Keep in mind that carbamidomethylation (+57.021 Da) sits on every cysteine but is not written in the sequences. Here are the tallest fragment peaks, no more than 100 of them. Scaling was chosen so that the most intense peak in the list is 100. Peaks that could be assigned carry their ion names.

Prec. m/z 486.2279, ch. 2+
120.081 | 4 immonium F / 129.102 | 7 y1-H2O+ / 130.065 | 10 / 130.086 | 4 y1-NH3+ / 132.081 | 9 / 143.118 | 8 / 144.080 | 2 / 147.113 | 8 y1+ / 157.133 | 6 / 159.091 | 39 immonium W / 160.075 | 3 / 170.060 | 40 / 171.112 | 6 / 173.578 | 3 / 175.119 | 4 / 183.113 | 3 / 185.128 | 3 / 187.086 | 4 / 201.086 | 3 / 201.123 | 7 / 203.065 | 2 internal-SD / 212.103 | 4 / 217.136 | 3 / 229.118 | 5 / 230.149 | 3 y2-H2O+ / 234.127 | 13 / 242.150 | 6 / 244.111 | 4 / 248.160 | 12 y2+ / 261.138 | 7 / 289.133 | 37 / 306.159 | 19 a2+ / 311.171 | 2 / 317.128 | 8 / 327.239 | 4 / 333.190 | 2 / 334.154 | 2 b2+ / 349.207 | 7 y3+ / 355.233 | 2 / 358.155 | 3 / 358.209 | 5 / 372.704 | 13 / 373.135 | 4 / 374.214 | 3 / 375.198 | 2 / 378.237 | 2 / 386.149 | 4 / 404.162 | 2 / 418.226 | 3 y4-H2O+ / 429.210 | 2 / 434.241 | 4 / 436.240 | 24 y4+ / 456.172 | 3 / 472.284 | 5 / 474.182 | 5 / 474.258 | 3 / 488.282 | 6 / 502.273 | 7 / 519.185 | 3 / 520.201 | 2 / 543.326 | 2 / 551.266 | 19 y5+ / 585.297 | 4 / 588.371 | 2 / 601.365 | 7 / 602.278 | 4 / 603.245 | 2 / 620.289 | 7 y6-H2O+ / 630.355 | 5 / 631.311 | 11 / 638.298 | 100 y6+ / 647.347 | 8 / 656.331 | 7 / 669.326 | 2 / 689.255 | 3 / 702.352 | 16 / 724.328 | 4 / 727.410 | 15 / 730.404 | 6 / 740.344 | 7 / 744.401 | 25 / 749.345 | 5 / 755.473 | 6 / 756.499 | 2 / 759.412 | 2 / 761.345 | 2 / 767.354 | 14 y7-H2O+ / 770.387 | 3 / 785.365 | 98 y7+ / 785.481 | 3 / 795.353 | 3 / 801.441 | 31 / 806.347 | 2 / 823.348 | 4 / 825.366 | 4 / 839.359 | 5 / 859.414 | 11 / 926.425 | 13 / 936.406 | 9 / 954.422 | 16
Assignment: WFSDSTTK 99%
Elemental formula: C44H62N10O15; Calculated monoisotopic mass: 970.4396 Da; Mass error: +1.7 ppm; Bond coverage: 7 of 7; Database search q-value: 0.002; Organism: Schaalia odontolytica; Observed mass: 970.441 Da; Order not shown by the fragments: none

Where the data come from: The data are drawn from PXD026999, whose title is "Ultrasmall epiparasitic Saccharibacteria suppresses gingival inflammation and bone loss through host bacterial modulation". organism=Schaalia odontolytica. Experimental condition: material: cell wall; medium: brain heart infusion (BHI) broth; time: 24 h growth; extract: mutanolysin-released cell wall proteins. Proteins were digested with trypsin. Instrument = Orbitrap Fusion.